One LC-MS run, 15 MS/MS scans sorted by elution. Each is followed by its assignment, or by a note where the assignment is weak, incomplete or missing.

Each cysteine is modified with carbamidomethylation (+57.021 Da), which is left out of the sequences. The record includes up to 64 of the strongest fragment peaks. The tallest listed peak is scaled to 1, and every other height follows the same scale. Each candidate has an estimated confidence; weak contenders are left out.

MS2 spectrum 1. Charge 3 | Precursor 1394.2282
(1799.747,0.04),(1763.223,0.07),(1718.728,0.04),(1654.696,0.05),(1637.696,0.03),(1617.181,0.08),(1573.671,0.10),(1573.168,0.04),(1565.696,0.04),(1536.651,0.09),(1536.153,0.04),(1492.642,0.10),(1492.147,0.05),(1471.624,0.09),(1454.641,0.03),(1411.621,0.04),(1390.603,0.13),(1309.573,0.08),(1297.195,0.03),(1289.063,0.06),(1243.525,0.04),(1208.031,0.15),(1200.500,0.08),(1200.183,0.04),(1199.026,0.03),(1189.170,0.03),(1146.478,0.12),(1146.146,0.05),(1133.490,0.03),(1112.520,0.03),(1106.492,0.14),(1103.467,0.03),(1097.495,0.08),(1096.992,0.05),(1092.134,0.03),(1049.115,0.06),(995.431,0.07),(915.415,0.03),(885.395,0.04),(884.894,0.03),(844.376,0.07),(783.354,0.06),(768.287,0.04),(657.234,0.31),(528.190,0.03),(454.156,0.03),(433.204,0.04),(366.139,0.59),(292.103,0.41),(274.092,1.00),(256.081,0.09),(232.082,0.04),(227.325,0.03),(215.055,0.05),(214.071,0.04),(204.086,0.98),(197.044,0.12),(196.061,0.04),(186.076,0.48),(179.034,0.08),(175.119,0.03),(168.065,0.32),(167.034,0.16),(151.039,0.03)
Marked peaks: no ion series assigned
ID: no peptide assigned

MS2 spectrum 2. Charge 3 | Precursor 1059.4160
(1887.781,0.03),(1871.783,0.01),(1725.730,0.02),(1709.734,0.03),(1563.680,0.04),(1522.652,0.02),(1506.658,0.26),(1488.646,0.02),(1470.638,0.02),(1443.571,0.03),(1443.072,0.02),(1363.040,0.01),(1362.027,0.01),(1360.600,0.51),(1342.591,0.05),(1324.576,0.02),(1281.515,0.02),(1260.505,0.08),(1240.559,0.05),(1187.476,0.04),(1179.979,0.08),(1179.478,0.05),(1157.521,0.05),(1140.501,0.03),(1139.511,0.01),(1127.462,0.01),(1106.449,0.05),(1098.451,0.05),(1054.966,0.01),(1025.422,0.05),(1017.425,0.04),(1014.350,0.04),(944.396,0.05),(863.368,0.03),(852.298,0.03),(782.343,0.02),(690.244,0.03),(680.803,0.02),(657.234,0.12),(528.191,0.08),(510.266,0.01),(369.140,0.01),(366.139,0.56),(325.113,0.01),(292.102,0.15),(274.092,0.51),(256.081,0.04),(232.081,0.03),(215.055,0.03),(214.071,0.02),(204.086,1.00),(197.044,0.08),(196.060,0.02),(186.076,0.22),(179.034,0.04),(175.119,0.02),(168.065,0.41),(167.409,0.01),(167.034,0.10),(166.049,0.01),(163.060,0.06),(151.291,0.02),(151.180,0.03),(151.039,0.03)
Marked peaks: 168.07 is HexNAc-2H2O, 175.12 is y1, 186.08 is HexNAc-H2O, 204.09 is HexNAc, 274.09 is NeuAc-H2O, 292.10 is NeuAc, 366.14 is HexHexNAc, 369.14 is b3-H2O, 510.27 is y4, 528.19 is Hex2HexNAc, 657.23 is HexHexNAcNeuAc, 680.80 is Y1++, 782.34 is Y2++, 863.37 is Y3++, 944.40 is Y4++, 1025.42 is Y5++, 1157.52 is Y0, 1360.60 is Y1, 1506.66 is Y1+Fuc, 1563.68 is Y2, 1709.73 is Y2+Fuc, 1725.73 is Y3, 1887.78 is Y4
ID: EEQFN[Glycan:HexNAc3Hex6Fuc1NeuAc1]STFR - 0.90
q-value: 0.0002

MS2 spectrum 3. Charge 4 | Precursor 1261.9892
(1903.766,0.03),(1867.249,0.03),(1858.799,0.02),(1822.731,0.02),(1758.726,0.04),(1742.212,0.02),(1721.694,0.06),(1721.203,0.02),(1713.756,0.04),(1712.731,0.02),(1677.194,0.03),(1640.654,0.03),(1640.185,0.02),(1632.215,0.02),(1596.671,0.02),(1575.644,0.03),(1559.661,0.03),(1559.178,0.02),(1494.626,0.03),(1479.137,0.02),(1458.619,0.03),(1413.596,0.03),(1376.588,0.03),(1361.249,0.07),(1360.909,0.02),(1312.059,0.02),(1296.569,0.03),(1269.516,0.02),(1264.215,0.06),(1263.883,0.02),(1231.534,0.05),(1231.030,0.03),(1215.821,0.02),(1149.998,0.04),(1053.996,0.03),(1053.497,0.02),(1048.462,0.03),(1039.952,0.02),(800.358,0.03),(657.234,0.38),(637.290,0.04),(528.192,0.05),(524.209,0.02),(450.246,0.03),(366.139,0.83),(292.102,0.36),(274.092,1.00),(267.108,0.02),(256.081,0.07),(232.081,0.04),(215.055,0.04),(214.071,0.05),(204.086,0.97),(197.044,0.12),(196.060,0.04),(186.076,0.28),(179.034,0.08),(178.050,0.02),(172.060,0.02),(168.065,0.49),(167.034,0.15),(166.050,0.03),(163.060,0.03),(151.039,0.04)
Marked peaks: 168.07 is HexNAc-2H2O, 186.08 is HexNAc-H2O, 204.09 is HexNAc, 267.11 is b2, 274.09 is NeuAc-H2O, 292.10 is NeuAc, 366.14 is HexHexNAc, 450.25 is y3, 524.21 is b5, 528.19 is Hex2HexNAc, 637.29 is b6, 657.23 is HexHexNAcNeuAc, 800.36 is b7, 1048.46 is Y1++, 1150.00 is Y2++, 1231.03 is Y3++, 1231.53 is Y3++ 13C, 1312.06 is Y4++
ID: EHEGAIYPDN[Glycan:HexNAc5Hex6NeuAc4]TTDFQR - 0.90
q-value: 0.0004

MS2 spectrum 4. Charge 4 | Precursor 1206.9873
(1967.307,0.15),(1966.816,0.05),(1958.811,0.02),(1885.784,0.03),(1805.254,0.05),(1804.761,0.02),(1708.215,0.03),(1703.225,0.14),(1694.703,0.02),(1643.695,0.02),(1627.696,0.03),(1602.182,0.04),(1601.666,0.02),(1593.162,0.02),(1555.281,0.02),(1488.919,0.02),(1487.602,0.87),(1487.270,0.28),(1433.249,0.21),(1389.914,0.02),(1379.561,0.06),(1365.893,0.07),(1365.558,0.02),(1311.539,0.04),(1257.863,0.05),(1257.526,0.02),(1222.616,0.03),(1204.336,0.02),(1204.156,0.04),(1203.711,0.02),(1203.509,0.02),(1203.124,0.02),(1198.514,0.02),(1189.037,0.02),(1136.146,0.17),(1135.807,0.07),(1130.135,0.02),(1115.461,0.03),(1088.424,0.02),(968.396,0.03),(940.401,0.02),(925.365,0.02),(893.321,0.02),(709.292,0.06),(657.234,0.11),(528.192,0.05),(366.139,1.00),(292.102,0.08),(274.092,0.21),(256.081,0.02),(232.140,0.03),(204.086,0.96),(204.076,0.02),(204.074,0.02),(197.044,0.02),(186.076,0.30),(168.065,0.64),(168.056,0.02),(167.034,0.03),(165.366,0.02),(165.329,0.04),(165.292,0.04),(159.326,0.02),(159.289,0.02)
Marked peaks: 168.07 is HexNAc-2H2O, 186.08 is HexNAc-H2O, 204.09 is HexNAc, 232.14 is y2, 366.14 is HexHexNAc, 528.19 is Hex2HexNAc, 709.29 is y6, 925.37 is y8, 940.40 is a10, 968.40 is b10, 1088.42 is y9, 1115.46 is b11, 1135.81 is Y1+++, 1136.15 is Y1+++ 13C, 1203.51 is Y2+++, 1257.53 is y20-H2O++, 1311.54 is Y4+++, 1365.56 is Y5+++, 1365.89 is Y5+++ 13C, 1601.67 is Y0++, 1703.23 is Y1++, 1804.76 is Y2++, 1805.25 is Y2++ 13C, 1885.78 is Y3++, 1966.82 is Y4++, 1967.31 is Y4++ 13C
ID: GGNSNGALCHFPFLYNNHNYTDCTSEGR, glycosylated (about 1623 Da of glycan, composition uncertain) - 0.90

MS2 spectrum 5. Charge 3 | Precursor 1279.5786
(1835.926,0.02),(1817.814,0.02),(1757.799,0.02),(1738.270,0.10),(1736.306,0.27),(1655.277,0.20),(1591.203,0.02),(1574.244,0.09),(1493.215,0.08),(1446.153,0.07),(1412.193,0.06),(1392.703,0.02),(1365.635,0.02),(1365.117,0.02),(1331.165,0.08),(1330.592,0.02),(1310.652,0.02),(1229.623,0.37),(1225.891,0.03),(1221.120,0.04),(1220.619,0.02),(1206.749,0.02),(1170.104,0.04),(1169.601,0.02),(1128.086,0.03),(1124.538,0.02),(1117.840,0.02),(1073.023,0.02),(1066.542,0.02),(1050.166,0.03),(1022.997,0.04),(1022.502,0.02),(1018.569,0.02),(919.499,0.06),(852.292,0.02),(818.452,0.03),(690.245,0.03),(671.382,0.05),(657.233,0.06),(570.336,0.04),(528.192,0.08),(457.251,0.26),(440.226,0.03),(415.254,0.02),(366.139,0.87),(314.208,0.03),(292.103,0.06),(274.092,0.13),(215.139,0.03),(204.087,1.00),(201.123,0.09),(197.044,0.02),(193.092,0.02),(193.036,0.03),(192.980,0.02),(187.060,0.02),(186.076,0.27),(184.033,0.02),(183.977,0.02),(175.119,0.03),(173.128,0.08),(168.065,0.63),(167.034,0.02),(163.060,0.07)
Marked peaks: 168.07 is HexNAc-2H2O, 173.13 is a2, 175.12 is y1, 186.08 is HexNAc-H2O, 201.12 is b2, 204.09 is HexNAc, 215.14 is int(LT), 314.21 is b3, 366.14 is HexHexNAc, 415.25 is b4, 440.23 is y4-NH3, 457.25 is y4, 528.19 is Hex2HexNAc, 570.34 is y5, 671.38 is y6, 818.45 is y7, 919.50 is y8, 1018.57 is y9, 1066.54 is b10, 1128.09 is Y0++, 1229.62 is Y1++, 1331.17 is Y2++, 1412.19 is Y3++, 1493.22 is Y4++, 1574.24 is Y5++
ID: TVLTPATNHMGNVTFTIPANR plus an N-glycan near 1582 Da; its composition is open - 0.90

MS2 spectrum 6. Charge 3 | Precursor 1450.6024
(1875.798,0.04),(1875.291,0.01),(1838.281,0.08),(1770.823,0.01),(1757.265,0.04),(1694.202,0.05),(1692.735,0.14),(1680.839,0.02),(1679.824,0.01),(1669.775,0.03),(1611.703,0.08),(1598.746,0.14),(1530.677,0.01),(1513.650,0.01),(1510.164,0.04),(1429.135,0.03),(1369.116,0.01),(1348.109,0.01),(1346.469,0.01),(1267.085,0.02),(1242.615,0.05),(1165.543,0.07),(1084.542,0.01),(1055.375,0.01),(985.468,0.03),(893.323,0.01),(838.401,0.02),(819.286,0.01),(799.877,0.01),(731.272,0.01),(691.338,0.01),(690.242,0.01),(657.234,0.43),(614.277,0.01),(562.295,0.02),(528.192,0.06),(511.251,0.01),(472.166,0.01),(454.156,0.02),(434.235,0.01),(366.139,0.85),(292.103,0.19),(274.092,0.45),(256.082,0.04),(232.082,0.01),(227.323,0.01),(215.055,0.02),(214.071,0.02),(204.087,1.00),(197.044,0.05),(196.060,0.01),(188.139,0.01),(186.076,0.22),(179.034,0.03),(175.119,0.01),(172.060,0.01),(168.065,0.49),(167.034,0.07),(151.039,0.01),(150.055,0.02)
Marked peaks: 168.07 is HexNAc-2H2O, 175.12 is y1, 186.08 is HexNAc-H2O, 204.09 is HexNAc, 366.14 is HexHexNAc, 434.24 is y4, 511.25 is b5-H2O, 528.19 is Hex2HexNAc, 562.30 is y5, 691.34 is y6, 799.88 is y15++, 838.40 is y7, 985.47 is y8, 1084.54 is y9, 1165.54 is Y1++, 1242.62 is y11, 1267.09 is Y2++, 1348.11 is Y3++, 1429.14 is Y4++, 1510.16 is Y5++, 1598.75 is y15, 1669.78 is y16, 1770.82 is y17
ID: ENLTAPGSDSAVFFEQGTTR with an N-glycan of about 2223 Da, composition not settled - 0.90

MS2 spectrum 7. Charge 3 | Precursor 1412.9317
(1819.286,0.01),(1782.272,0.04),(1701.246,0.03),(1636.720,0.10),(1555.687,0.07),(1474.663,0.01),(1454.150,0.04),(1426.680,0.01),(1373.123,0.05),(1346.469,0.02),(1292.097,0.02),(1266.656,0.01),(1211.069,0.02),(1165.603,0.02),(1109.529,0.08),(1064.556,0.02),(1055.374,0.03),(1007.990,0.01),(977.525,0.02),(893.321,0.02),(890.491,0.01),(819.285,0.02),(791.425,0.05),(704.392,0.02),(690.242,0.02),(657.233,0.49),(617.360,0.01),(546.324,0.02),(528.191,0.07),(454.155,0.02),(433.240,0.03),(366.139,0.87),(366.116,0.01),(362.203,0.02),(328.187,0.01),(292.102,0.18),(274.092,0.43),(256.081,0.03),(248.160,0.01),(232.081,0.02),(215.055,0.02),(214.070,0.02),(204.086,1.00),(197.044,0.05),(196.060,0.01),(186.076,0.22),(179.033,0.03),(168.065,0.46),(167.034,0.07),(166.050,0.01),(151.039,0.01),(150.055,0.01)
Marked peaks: 168.07 is HexNAc-2H2O, 186.08 is HexNAc-H2O, 204.09 is HexNAc, 248.16 is y2, 274.09 is NeuAc-H2O, 292.10 is NeuAc, 328.19 is b3, 362.20 is y3, 366.14 is HexHexNAc, 433.24 is y4, 528.19 is Hex2HexNAc, 546.32 is y5, 617.36 is y6, 657.23 is HexHexNAcNeuAc, 704.39 is y7, 791.43 is y8, 890.49 is y9, 977.53 is y10, 1007.99 is Y0++, 1064.56 is y11, 1109.53 is Y1++, 1165.60 is y12, 1211.07 is Y2++, 1266.66 is y13, 1292.10 is Y3++, 1373.12 is Y4++, 1426.68 is y14, 1454.15 is Y5++
ID: VIDFNCTTSSVSSALANTK with an N-glycan of about 2222 Da, composition not settled - 0.90

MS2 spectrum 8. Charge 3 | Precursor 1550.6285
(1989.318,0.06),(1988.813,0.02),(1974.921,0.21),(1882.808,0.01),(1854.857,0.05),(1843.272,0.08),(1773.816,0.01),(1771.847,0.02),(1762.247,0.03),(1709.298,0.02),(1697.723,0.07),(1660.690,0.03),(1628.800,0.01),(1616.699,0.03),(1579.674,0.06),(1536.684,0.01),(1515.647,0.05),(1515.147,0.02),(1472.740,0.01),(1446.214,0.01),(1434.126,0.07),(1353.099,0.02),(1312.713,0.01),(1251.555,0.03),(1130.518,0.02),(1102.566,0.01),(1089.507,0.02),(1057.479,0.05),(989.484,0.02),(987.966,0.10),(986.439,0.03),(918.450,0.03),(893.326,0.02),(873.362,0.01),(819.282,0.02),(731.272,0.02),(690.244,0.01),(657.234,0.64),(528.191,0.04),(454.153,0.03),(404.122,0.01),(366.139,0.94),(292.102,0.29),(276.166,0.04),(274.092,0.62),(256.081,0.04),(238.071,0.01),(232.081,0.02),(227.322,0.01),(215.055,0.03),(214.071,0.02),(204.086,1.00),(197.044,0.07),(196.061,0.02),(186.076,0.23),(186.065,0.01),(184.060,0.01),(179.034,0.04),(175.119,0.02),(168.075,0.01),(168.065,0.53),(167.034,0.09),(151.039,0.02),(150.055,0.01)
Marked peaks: 168.07 is HexNAc-2H2O, 175.12 is y1, 186.08 is HexNAc-H2O, 204.09 is HexNAc, 274.09 is NeuAc-H2O, 276.17 is y2, 292.10 is NeuAc, 366.14 is HexHexNAc, 404.12 is int(CQD), 528.19 is Hex2HexNAc, 657.23 is HexHexNAcNeuAc, 873.36 is b7, 986.44 is b8, 987.97 is Y1++, 1057.48 is b9, 1089.51 is Y2++, 1251.56 is Y4++, 1771.85 is Y0, 1974.92 is Y1
ID: VCQDCPLLAPLNDTR carrying about 2878 Da of N-glycan of unsettled composition - 0.90

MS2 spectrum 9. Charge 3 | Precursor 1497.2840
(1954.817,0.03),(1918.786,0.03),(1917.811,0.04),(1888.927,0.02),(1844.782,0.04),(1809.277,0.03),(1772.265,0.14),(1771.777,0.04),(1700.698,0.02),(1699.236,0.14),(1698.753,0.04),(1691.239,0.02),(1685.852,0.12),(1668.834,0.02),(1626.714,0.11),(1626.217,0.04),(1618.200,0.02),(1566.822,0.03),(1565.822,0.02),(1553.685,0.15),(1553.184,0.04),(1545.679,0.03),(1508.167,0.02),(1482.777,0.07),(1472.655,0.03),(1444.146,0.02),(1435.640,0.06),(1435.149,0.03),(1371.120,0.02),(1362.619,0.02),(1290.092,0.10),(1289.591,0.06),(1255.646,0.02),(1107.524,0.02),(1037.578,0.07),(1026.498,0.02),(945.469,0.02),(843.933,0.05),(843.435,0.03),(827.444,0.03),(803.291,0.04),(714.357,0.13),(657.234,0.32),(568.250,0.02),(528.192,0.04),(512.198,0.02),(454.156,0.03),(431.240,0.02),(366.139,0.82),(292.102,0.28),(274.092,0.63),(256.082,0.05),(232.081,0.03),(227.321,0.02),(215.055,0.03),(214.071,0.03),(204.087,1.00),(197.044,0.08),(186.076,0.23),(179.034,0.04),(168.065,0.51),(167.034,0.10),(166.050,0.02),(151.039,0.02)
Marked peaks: 168.07 is HexNAc-2H2O, 186.08 is HexNAc-H2O, 204.09 is HexNAc, 274.09 is NeuAc-H2O, 292.10 is NeuAc, 366.14 is HexHexNAc, 431.24 is y3, 512.20 is HexHexNAcFuc, 528.19 is Hex2HexNAc, 568.25 is int(PADFH), 657.23 is HexHexNAcNeuAc, 714.36 is y6, 827.44 is y7, 843.44 is Y1++, 843.93 is Y1++ 13C, 1037.58 is y9, 1255.65 is y11, 1482.78 is Y0, 1685.85 is Y1, 1888.93 is Y2
ID: N[Glycan:HexNAc5Hex6Fuc1NeuAc3]LSMPLLPADFHK - 0.90
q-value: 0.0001

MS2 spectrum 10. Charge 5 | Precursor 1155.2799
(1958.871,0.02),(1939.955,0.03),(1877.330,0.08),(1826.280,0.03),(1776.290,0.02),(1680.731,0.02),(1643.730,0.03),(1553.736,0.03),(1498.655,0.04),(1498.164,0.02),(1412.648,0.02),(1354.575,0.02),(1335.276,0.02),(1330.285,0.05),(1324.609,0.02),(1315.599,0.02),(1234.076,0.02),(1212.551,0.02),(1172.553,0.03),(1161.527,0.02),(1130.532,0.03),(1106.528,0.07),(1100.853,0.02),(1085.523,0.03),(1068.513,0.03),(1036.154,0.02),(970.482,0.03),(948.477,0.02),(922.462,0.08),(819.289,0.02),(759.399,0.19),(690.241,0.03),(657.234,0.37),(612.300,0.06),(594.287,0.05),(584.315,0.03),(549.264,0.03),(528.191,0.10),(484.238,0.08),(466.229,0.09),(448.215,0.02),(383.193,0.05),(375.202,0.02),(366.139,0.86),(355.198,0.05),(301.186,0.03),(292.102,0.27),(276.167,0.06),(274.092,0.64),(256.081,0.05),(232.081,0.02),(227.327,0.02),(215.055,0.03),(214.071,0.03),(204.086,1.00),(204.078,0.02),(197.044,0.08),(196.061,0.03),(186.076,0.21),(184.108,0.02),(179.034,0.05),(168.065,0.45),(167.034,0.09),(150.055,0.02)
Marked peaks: no ion series assigned
ID: unknown

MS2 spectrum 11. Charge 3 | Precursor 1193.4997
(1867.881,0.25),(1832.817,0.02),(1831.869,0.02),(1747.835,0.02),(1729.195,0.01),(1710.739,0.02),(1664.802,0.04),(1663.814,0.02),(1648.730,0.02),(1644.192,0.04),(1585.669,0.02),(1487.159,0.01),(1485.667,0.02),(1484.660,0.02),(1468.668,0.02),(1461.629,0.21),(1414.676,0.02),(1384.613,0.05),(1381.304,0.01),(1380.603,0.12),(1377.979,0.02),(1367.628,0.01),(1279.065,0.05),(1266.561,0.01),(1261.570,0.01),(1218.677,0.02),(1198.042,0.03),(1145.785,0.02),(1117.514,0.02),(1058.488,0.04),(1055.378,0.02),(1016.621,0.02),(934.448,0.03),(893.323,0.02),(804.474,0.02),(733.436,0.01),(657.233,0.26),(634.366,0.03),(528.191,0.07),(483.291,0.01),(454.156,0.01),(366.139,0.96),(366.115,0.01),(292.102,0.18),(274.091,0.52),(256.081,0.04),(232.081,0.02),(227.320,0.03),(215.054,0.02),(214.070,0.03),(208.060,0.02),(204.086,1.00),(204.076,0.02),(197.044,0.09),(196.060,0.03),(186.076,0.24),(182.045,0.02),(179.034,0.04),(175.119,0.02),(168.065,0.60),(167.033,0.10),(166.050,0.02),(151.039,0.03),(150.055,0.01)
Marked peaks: 168.07 is HexNAc-2H2O, 175.12 is y1, 186.08 is HexNAc-H2O, 204.09 is HexNAc, 274.09 is NeuAc-H2O, 292.10 is NeuAc, 366.14 is HexHexNAc, 528.19 is Hex2HexNAc, 634.37 is y6, 657.23 is HexHexNAcNeuAc, 733.44 is y7, 804.47 is y8, 934.45 is Y1++, 1016.62 is y10, 1198.04 is Y4++, 1218.68 is y12, 1279.07 is Y5++, 1664.80 is Y0, 1867.88 is Y1
ID: GCN[Glycan:HexNAc4Hex5NeuAc1]DSDVLAVAGFALR - 0.90
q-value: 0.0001

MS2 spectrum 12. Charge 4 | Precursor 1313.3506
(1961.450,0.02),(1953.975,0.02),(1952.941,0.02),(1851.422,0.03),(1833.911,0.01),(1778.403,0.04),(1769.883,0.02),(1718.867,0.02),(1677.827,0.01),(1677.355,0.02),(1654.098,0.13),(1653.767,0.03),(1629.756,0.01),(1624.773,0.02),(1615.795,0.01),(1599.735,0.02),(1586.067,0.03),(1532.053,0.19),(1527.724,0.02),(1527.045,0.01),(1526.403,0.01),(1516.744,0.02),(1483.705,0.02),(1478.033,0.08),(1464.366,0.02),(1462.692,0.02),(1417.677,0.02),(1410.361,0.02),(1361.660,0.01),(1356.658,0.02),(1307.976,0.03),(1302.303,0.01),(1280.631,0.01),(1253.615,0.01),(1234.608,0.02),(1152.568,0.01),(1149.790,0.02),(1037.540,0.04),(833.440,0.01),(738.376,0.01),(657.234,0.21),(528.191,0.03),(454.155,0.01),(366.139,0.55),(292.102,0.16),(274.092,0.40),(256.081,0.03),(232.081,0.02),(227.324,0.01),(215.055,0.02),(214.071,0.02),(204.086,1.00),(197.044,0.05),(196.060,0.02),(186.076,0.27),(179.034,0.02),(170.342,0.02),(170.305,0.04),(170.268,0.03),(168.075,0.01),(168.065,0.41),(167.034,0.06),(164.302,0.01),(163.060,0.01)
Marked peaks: 168.07 is HexNAc-2H2O, 186.08 is HexNAc-H2O, 204.09 is HexNAc, 274.09 is NeuAc-H2O, 292.10 is NeuAc, 366.14 is HexHexNAc, 528.19 is Hex2HexNAc, 657.23 is HexHexNAcNeuAc, 738.38 is y6, 833.44 is y7-H2O, 1037.54 is y8, 1152.57 is y9, 1234.61 is Y1+Fuc+++, 1253.62 is Y2+++, 1280.63 is y10, 1302.30 is Y2+Fuc+++, 1356.66 is b23-NH3++, 1361.66 is Y4+++, 1417.68 is y11, 1516.74 is y12, 1615.80 is y13, 1778.40 is Y1++, 1851.42 is Y1+Fuc++, 1952.94 is Y2+Fuc++
ID: EEQFN[Glycan:HexNAc4Hex4Fuc1NeuAc1]STFRVVSVLTVVHQDWLNGKEYK - 0.90
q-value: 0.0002

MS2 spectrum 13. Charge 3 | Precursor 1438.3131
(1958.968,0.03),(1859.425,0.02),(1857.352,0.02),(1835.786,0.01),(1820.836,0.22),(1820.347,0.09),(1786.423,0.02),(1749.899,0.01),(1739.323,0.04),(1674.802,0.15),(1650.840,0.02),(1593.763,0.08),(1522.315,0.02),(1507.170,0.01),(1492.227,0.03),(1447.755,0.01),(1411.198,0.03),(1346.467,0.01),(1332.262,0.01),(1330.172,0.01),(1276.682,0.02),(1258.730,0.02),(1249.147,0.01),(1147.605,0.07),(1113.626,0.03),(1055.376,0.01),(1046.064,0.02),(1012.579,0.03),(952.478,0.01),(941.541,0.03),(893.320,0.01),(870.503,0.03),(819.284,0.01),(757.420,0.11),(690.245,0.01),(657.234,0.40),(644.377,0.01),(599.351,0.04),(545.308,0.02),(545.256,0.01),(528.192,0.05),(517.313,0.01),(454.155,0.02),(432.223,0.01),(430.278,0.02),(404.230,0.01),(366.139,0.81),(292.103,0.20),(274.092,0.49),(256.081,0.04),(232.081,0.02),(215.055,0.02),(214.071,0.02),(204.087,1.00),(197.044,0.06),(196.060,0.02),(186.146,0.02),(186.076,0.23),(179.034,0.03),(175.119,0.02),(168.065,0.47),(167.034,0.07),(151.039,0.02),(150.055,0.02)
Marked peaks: 168.07 is HexNAc-2H2O, 175.12 is y1, 186.08 is HexNAc-H2O, 204.09 is HexNAc, 274.09 is NeuAc-H2O, 292.10 is NeuAc, 366.14 is HexHexNAc, 404.23 is a5, 430.28 is y4, 432.22 is b5, 517.31 is a6, 528.19 is Hex2HexNAc, 545.31 is b6, 644.38 is b7, 657.23 is HexHexNAcNeuAc, 757.42 is y7, 870.50 is y8, 941.54 is y9, 1012.58 is y10, 1046.06 is Y0++, 1113.63 is y11, 1147.61 is Y1++, 1249.15 is Y2++, 1276.68 is y12, 1330.17 is Y3++, 1411.20 is Y4++, 1447.76 is y14, 1492.23 is Y5++
ID: GFGVAIVGNYTAALPTEAALR carrying about 2222 Da of N-glycan of unsettled composition - 0.90

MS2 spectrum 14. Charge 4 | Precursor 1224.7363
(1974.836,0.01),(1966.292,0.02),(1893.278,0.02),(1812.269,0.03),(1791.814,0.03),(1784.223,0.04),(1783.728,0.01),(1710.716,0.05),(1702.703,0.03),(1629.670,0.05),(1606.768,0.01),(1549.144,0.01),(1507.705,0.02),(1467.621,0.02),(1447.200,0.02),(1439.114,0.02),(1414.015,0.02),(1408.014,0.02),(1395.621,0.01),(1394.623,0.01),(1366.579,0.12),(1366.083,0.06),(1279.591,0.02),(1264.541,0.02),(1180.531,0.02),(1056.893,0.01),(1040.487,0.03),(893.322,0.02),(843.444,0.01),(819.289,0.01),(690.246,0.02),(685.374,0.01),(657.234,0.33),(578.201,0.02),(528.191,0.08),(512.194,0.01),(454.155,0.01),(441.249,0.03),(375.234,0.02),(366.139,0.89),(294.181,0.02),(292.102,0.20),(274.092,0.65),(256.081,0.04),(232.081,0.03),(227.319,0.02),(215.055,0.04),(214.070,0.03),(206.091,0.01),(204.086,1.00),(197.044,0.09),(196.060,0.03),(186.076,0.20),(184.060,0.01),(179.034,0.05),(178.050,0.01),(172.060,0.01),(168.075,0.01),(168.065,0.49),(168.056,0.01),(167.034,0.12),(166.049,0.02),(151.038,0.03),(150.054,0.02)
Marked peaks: no ion series assigned
ID: not identified

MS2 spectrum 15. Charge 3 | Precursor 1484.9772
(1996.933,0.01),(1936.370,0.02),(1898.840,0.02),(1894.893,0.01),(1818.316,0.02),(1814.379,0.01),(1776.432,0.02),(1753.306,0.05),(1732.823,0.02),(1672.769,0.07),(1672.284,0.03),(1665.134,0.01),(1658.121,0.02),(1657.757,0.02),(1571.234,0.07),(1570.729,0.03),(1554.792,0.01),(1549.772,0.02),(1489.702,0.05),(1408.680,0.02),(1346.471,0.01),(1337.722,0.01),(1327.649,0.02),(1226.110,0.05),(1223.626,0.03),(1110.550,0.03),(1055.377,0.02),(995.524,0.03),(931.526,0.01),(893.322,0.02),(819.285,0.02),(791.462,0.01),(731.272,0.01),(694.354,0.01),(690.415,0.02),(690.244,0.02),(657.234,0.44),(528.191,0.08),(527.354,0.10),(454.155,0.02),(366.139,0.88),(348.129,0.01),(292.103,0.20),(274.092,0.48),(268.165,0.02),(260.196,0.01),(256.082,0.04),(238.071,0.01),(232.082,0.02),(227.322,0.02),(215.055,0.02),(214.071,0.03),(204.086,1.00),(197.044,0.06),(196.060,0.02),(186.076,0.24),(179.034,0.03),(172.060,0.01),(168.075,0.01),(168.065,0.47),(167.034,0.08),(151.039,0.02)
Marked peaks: 168.07 is HexNAc-2H2O, 186.08 is HexNAc-H2O, 204.09 is HexNAc, 260.20 is y2, 268.17 is int(PGI), 274.09 is NeuAc-H2O, 292.10 is NeuAc, 366.14 is HexHexNAc, 527.35 is y5, 528.19 is Hex2HexNAc, 657.23 is HexHexNAcNeuAc, 690.42 is y6, 694.35 is b6, 791.46 is y7, 931.53 is y9-CH4SO, 995.52 is y9, 1110.55 is y10, 1223.63 is y11, 1226.11 is Y1++, 1327.65 is Y2++, 1408.68 is Y3++, 1489.70 is Y4++, 1554.79 is y14, 1570.73 is Y5++, 1571.23 is Y5++ 13C
ID: AFITN[Glycan:HexNAc4Hex5NeuAc2]FSMIIDGM[Oxidation]TYPGIIK - 0.90
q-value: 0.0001

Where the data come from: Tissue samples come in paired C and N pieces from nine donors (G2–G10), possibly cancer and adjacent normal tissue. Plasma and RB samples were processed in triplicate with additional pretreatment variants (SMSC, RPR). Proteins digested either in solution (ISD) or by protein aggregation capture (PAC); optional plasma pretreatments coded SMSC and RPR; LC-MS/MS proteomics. Conditions of this sample: material: plasma. The protease here was trypsin. How were the ions fragmented? By HCD.